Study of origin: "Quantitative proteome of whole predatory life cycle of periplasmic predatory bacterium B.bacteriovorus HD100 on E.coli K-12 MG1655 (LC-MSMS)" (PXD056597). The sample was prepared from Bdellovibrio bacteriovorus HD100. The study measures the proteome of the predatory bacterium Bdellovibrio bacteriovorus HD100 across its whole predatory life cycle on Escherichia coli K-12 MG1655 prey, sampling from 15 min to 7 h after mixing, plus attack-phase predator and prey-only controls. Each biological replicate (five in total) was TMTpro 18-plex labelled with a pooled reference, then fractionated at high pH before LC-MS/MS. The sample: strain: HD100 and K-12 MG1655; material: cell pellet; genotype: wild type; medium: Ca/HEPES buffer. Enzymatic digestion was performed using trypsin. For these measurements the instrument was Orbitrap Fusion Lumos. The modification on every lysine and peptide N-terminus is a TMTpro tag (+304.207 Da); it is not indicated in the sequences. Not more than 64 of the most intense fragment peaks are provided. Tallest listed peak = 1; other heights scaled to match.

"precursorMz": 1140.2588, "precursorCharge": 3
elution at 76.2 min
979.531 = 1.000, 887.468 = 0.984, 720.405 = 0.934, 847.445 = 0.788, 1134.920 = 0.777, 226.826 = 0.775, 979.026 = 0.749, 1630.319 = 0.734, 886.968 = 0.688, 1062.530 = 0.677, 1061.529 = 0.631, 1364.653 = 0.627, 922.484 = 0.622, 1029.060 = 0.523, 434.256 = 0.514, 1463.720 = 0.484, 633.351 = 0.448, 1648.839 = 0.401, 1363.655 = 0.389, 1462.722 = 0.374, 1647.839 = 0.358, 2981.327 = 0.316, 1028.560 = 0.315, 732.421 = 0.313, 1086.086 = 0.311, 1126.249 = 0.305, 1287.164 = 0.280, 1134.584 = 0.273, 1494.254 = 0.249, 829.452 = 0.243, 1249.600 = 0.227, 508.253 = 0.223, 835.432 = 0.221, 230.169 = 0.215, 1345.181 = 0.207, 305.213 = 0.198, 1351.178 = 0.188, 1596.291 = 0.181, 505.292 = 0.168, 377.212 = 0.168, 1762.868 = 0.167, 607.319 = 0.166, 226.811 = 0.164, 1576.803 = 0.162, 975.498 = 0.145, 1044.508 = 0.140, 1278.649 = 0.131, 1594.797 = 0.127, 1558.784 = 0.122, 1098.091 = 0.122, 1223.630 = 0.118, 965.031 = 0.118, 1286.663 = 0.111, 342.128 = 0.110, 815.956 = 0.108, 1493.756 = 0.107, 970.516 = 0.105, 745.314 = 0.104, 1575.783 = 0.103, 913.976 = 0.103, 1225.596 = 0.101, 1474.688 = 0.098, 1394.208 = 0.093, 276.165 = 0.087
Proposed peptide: EAQVDQSYKDAIVNSTPEDIVMTTR - very high, 99%
PTMs: only the fixed ones | Formula: C134[13C]14H242N34[15N]4O51S | Calculated monoisotopic mass: 3417.7583 Da | Precursor error: -1.1 ppm | Intensity explained: 71% | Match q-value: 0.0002 | From protein: 2-nitropropane dioxygenase (Bd2156, Q6ML62) | Protein positions: 206-230 | Order not fixed by the main ion series: S15-T16, P17-E18, T24-R25
Explained peaks: y2 276.165 | y3 377.212 | y4 508.253 | y5 607.319 | y6 720.405 | y7 835.432 | y9 1061.529 | y11 1249.600 | y12 1363.655 | y13 1462.722 | y20(2+) 1286.663 | b1 434.256 | b2 505.292 | b3 633.351 | b4 732.421 | b5 847.445 | b6 975.498 | b7 1062.530 | b8 1225.596 | b9(2+) 829.452 | b10(2+) 886.968 | b11(2+) 922.484 | b12(2+) 979.026 | b13(2+) 1028.560 | y14-NH3 1558.784 | b11-NH3(2+) 913.976 | b12-NH3(2+) 970.516 | prec-NH3(3+) 1134.584 | internal PED 342.128 | whole tag 305.213 | b10(2+) iso1 887.468 | b12(2+) iso1 979.531 | b13(2+) iso1 1029.060 | prec-NH3(3+) iso1 1134.920 | y20(2+) iso1 1287.164 | y12 iso1 1364.653 | y13 iso1 1463.720